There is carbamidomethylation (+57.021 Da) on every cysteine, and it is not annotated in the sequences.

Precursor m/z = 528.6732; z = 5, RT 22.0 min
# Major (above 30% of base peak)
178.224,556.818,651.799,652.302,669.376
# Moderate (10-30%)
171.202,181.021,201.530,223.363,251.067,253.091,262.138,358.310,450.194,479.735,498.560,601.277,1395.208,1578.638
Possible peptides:
#1 RPSRFLNGIAPQTENSSSGPDRPR (prob. 60%)
Neutral mass: 2638.330 Da
Fragment matches:
262.138 → y7+++
479.735 → y9++ +SS
601.277 → y11++ +EN
651.799 → y12++ +T
556.818 → b10++
669.376 → b12++ +PQ
652.302 → y12++ iso1

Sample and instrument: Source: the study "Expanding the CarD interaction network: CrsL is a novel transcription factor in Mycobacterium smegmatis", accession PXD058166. Organism(s): Mycolicibacterium smegmatis. Sample conditions: material: cells; genotype: wild type (untagged); time: exponential phase (6 h); medium: Middlebrook 7H9 with 0.2% glycerol and 0.05% Tween 80; extract: anti-FLAG immunoprecipitation eluate. Proteolysis was carried out with trypsin. Instrument used: Orbitrap Fusion Lumos. Fragmentation used: HCD.